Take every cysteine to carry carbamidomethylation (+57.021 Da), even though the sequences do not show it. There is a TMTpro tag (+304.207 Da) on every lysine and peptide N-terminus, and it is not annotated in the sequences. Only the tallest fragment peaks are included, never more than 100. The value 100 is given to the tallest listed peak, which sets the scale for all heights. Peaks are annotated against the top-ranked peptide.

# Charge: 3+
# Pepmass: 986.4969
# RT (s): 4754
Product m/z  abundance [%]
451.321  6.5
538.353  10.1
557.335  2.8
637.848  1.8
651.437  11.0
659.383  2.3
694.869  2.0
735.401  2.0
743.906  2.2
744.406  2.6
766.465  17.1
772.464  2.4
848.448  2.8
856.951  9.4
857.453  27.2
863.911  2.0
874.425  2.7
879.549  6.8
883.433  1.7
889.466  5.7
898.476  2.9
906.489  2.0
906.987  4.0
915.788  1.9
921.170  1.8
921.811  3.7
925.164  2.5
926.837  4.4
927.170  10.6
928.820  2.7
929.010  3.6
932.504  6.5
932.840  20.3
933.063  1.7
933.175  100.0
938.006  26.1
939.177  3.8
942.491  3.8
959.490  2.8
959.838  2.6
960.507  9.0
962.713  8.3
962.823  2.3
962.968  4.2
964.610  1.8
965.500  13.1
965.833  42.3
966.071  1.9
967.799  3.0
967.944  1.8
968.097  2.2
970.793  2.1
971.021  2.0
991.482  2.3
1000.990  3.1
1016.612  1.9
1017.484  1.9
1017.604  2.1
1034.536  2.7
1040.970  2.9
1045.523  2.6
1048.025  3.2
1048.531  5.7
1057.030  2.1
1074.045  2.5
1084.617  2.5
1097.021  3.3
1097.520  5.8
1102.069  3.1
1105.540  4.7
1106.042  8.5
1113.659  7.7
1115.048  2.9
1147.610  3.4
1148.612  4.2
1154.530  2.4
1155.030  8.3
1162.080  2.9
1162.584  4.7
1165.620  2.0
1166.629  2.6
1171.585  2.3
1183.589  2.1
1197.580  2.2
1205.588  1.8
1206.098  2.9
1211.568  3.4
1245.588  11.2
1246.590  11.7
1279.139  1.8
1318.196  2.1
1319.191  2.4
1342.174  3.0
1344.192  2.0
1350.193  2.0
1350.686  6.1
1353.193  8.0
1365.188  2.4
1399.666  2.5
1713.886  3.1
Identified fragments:
y_1	451.321
y_2	538.353
y_3	651.437
y_4	766.465
y_5	879.549
y_6	1016.612
y_7	1113.659
y_7²⁺	557.335
y_10²⁺	743.906
y_12²⁺	856.951
y_13²⁺	906.489
b_5	1017.484
b_7	1245.588
y_12-NH3²⁺	848.448
b_3-H3PO4	659.383
b_4-H3PO4	772.464
b_7-H3PO4	1147.610
y_10²⁺+i	744.406
y_13²⁺+i	906.987
b_7-H3PO4+i	1148.612
b_7+i	1246.590
Suggested sequence: RES(ph)IM(ox)EVPEVNCPHIDISK
Conf.: very high, 99%
Elemental formula: C111[13C]14H208N29[15N]4O42PS2 | Mass error: +0.1 ppm | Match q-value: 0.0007 | Protein match: Inner membrane complex protein 1g, putative (PF3D7_0525800, Q8I3K7) | Position in protein: 153-171 | Taxon: Plasmodium falciparum | Observed mass: 2956.469 Da | Residues whose order the peaks leave open: R1-M5, P8-E9, V10-C12

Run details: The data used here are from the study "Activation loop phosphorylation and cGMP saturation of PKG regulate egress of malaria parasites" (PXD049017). Taxon: Plasmodium falciparum 3D7. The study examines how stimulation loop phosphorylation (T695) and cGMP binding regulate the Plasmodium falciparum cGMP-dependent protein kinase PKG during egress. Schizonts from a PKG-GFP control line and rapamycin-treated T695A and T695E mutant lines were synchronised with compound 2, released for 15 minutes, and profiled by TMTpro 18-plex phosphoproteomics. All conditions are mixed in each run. Recorded for this sample: strain: 3D7; material: schizonts; treatment: compound 2 for 2 h then washout for 15 min; extract: phosphopeptides (SMOAC TiO2 and Fe-NTA), high pH reversed-phase fraction; tmt mix: PKG-GFP control, pkg T695A and pkg T695E lines (rapamycin treated), 3 biological x 2 technical replicates; fraction: 4. For digestion, trypsin was used. Instrument used: Orbitrap Eclipse. Fragmentation used: CID.